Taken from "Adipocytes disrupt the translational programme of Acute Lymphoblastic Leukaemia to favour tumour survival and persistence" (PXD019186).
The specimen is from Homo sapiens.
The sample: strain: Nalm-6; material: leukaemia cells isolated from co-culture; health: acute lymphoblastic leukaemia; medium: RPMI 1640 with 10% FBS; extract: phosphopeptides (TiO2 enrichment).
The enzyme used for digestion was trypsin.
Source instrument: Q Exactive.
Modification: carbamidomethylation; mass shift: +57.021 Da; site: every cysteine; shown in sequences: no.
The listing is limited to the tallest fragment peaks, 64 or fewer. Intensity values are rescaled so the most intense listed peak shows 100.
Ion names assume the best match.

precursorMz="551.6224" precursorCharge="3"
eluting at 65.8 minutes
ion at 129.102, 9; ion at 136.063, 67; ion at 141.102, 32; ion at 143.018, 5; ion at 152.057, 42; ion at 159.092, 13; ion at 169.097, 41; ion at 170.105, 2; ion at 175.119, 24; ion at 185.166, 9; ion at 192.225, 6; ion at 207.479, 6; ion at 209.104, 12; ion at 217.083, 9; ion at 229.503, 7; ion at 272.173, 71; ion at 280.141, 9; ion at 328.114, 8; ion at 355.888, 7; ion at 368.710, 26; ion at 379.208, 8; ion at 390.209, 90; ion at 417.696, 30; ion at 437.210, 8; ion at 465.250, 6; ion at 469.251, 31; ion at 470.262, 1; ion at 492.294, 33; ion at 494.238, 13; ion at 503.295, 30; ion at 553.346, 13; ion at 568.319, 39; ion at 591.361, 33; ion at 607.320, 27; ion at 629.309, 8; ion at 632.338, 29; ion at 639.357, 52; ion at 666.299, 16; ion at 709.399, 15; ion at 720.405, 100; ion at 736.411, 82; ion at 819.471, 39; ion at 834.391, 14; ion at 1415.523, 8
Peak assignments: 175.119: y1 +R; 272.173: y2 +P; 666.299: y5 +VQS(+79.97); 834.391: y7 +PA; 417.696: y7(2+); 492.294: b5; 591.361: b6 +V; 720.405: b7 +E; 819.471: b8 +V; 469.251: y4-98; 568.319: y5-98; 639.357: y6-98; 736.411: y7-98; 368.710: y7-98(2+); 185.166: a2; 141.102: PA-28 internal; 169.097: PA internal; 209.104: AH internal; 280.141: AHA internal; 379.208: VAHA internal
Top hit: IVAHAVEVPAVQS(+79.97)PR
Conf.: confident
Runners-up: none in contention
Modified residues: phosphorylation on S13 | Elemental formula: C70H118N21O23P | Calculated monoisotopic mass: 1651.8447 Da | Precursor error: +0.4 ppm | Intensity explained: 62% | Backbone bonds with an ion: 7 of 14 | From protein: Sororin (CDCA5, Q96FF9) | Precursor neutral mass: 1651.845 Da | Stretches of unproven order: I1-A5, P9-A10, V11-S13